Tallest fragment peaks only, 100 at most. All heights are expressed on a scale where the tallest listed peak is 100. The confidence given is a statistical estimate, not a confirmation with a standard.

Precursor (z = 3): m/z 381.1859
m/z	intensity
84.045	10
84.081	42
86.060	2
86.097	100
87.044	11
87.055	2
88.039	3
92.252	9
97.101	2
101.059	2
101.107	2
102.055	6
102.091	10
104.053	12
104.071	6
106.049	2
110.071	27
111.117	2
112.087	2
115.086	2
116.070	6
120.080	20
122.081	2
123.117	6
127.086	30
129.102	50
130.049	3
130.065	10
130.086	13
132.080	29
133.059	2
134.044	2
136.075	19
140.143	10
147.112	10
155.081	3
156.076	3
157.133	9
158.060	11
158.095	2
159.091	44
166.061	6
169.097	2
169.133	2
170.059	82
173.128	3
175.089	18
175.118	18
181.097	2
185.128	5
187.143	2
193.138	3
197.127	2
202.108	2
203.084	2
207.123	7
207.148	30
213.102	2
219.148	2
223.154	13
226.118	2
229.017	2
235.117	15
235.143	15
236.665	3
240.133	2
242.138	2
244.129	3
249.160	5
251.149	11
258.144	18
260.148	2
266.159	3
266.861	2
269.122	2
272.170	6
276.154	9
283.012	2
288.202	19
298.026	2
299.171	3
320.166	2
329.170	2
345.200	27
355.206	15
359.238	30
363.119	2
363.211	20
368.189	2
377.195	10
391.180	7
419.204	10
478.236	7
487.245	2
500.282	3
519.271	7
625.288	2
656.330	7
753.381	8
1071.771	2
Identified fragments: 84.045 immonium E-H2O, 84.081 immonium K-NH3, 88.039 immonium D, 101.107 immonium K, 102.055 immonium E, 104.053 immonium M, 110.071 immonium H, 129.102 y1-H2O, 130.065 y2-NH3++, 130.086 y1-NH3, 147.112 y1, 159.091 immonium W, 258.144 y2-H2O, 276.154 y2, 368.189 y6-H2O++, 377.195 y6++, 391.180 y3, 478.236 y8++, 519.271 y4, 656.330 y5, 753.381 y6
Leading candidate: WAMPHKDEK - 98%
Precursor mass error: -2.4 ppm | Matched intensity: 29% | Order taken from the database: A2-M3

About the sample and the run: The peptides come from proteins digested with trypsin. The method of fragmentation was HCD.